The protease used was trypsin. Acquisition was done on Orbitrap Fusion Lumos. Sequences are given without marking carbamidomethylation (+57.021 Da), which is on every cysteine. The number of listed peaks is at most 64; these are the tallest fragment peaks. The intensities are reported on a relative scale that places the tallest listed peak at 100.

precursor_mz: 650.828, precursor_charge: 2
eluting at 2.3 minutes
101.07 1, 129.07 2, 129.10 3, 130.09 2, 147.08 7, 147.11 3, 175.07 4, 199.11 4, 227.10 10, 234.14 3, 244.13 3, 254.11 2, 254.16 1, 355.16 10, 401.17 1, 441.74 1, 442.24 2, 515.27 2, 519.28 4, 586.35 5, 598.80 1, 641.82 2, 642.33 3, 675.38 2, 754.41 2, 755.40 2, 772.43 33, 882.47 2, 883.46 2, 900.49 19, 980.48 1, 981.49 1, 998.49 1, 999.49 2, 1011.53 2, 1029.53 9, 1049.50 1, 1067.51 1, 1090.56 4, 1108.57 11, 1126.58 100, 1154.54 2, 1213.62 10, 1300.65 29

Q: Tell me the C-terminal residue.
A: Residue: lysine (K).

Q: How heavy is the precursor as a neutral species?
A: With 1.00728 as the proton mass, (m/z − 1.00728) × 2 = 1299.641 Da.

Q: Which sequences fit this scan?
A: SSPEQPRPSTSK
Probability correct: 0.99

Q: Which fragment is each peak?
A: imm Q (101.07); y1-H2O (129.10); y1-NH3 (130.09); a2 (147.08); y1 (147.11); b2 (175.07); internal PE-CO (199.11); internal PE (227.10); y2 (234.14); a3 (244.13); b3-H2O (254.11); internal PR (254.16); internal PEQ (355.16); b4 (401.17); y8-H2O++ (441.74); y8-NH3++ (442.24); y9++ (515.27); y5 (519.28); y11-NH3++ (598.80); precursor-H2O++ (641.82); y6 (675.38); y7-H2O (754.41); y7-NH3 (755.40); y7 (772.43); y8-H2O (882.47); y8-NH3 (883.46); y8 (900.49); y9-H2O (1011.53); y9 (1029.53); b10-H2O (1049.50); b10 (1067.51); y10-H2O (1108.57); y10 (1126.58); b11 (1154.54); y11 (1213.62); precursor (1300.65)